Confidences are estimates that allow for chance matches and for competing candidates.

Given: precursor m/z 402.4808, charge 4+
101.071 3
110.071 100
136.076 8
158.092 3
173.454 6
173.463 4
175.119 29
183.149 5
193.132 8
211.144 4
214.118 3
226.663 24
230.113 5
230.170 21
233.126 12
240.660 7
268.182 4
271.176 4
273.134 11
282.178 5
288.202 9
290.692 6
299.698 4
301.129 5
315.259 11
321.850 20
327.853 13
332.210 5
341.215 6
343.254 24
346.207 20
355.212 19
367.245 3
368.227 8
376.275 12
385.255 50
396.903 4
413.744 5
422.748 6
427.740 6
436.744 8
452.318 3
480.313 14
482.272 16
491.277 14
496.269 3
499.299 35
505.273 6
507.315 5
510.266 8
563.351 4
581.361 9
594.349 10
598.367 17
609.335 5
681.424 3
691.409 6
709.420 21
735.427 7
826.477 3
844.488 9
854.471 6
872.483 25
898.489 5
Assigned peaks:
| m/z | ion |
|---|---|
| 175.119 | y1 |
| 288.202 | y2 |
| 385.255 | y3 |
| 193.132 | y3++ |
| 499.299 | y4 |
| 598.367 | y5 |
| 735.427 | y6 |
| 898.489 | y7 |
| 343.254 | b1 |
| 480.313 | b2 |
| 240.660 | b2++ |
| 581.361 | b3 |
| 709.420 | b4 |
| 355.212 | b4++ |
| 872.483 | b5 |
| 436.744 | b5++ |
| 505.273 | b6++ |
| 158.092 | y1-NH3 |
| 271.176 | y2-NH3 |
| 367.245 | y3-H2O |
| 368.227 | y3-NH3 |
| 482.272 | y4-NH3 |
| 563.351 | b3-H2O |
| 282.178 | b3-H2O++ |
| 691.409 | b4-H2O |
| 346.207 | b4-H2O++ |
| 854.471 | b5-H2O |
| 427.740 | b5-H2O++ |
| 496.269 | b6-H2O++ |
| 315.259 | a1 |
| 452.318 | a2 |
| 681.424 | a4 |
| 844.488 | a5 |
| 183.149 | internal PL-CO |
| 211.144 | internal PL |
| 214.118 | internal VN |
| 230.113 | internal TQ |
| 273.134 | internal YH-CO |
| 301.129 | internal YH |
| 101.071 | imm. Q |
| 110.071 | imm. H |
| 136.076 | imm. Y |
| 230.170 | tag ion |
What it could be: {"(tmt)-LHTQYHVNPLR": "almost certain, 99%"}
Formula: C70[13C]4H116N21[15N]O18
Theoretical neutral mass: 1605.8942 Da
Precursor error: -0.1 ppm
Bond coverage: 10 of 10
From protein: Protein CFAP144P1 (CFAP144P1, Q6ZVS7)
Organism: Homo sapiens

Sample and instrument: Organism of origin: Homo sapiens. Recorded for this sample: material: sperm from semen; clinical group: normal. The proteins had been digested by trypsin. Instrument: Orbitrap Fusion, HCD.